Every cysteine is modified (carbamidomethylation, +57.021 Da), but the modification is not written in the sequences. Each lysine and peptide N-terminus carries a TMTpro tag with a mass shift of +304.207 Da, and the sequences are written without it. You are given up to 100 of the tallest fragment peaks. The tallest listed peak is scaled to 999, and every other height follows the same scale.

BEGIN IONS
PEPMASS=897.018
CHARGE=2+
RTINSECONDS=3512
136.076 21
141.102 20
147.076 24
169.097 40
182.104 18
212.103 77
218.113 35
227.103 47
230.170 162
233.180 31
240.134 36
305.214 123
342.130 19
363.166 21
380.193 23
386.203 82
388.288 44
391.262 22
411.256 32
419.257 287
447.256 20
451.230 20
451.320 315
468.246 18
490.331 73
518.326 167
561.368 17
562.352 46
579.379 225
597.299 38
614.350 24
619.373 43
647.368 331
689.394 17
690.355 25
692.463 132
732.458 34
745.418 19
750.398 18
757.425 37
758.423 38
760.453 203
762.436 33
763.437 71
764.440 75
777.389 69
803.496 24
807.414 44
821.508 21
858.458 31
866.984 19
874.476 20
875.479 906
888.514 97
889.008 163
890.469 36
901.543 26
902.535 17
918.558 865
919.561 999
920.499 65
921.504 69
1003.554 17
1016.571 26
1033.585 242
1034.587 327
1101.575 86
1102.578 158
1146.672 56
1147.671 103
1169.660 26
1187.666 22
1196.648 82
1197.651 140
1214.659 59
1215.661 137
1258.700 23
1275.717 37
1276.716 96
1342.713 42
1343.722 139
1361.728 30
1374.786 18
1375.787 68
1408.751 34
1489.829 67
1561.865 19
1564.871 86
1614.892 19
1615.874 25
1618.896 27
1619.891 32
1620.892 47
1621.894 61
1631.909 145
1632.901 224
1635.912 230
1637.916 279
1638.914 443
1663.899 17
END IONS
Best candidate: NVELDPEIQK 50%; alternatively NVEIDPEIQK 50%
I/L variants: identical fragment masses.
What each peak is under the best match: y1 +K = 451.320; y2 +Q = 579.379; y3 +I = 692.463; y4 +E = 821.508; y5 +P = 918.558; y6 +D = 1033.585; y7 +L = 1146.672; y8 +E = 1275.717; y9 +V = 1374.786; b1 +N = 419.257; b2 +V = 518.326; b3 +E = 647.368; b4 +L = 760.453; b5 +D = 875.479; b7 +PE = 1101.575; b8 +I = 1214.659; b9 +Q = 1342.713; y2-H2O = 561.368; y2-NH3 = 562.352; y4-H2O = 803.496; b5-NH3 = 858.458; b8-H2O = 1196.648; a1 = 391.262; a2 = 490.331; a3 = 619.373; a4 = 732.458; int PE = 227.103; int DPE = 342.130; int PEIQ = 468.246; cleaved tag = 305.214; y5 iso1 = 919.561

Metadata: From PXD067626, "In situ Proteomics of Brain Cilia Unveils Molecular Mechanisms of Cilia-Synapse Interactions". The origin of the sample is Mus musculus. The sample: extract: streptavidin-enriched biotinylated proteins; fraction: fraction 3. Proteolytic enzyme: trypsin. The spectra were recorded with HCD fragmentation.